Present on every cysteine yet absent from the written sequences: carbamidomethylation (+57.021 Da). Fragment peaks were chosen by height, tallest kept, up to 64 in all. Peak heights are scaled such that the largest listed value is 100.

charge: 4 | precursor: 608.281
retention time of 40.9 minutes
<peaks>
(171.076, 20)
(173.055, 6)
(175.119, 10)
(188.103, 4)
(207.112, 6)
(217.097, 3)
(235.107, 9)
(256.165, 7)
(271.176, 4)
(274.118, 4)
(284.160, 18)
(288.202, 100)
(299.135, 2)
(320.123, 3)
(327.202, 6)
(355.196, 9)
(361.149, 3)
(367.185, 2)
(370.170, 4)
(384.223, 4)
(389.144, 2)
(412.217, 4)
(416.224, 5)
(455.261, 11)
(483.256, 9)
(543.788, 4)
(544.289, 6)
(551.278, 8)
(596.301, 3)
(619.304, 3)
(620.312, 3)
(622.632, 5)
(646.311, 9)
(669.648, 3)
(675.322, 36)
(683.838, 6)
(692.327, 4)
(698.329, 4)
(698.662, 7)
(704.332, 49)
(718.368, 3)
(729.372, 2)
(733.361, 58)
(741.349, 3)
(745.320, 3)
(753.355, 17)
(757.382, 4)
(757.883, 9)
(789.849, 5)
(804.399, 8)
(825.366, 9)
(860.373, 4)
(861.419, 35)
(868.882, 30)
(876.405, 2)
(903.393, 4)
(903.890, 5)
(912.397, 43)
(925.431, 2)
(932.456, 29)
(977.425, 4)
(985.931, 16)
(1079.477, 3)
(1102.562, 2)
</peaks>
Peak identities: b2 = 173.06, y1 = 175.12, y2-NH3 = 271.18, y2 = 288.20, b3 = 320.12, b4-H2O = 389.14, y5 = 619.30, y15^3 = 622.63, y16^3 = 646.31, y17^3 = 675.32, y11^2 = 683.84, y18^3 = 704.33, y6 = 718.37, y12^2 = 741.35, y19^3 = 753.36
Candidates, best first:
1) GDFSSANNRDNTYNRVSEDLR - almost certain
Modifications: none | Elemental formula: C98H152N34O39 | Explained intensity: 36% | Bond coverage: 11 of 20 | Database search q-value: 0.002 | Protein match: Fibrinogen alpha chain (FGA, P02671) | Location: 115-135 | Species: Homo sapiens | Observed mass: 2429.095 Da | Order not fixed by the main ion series: G1-D2, N7-R9, N11-R15, S17-D19

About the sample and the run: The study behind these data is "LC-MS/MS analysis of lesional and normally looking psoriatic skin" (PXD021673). The sample is from Homo sapiens. Sample details: material: healthy skin; clinical group: healthy volunteer. The proteins were cleaved with trypsin. The measurements used Q Exactive as the mass spectrometer and HCD for fragmentation.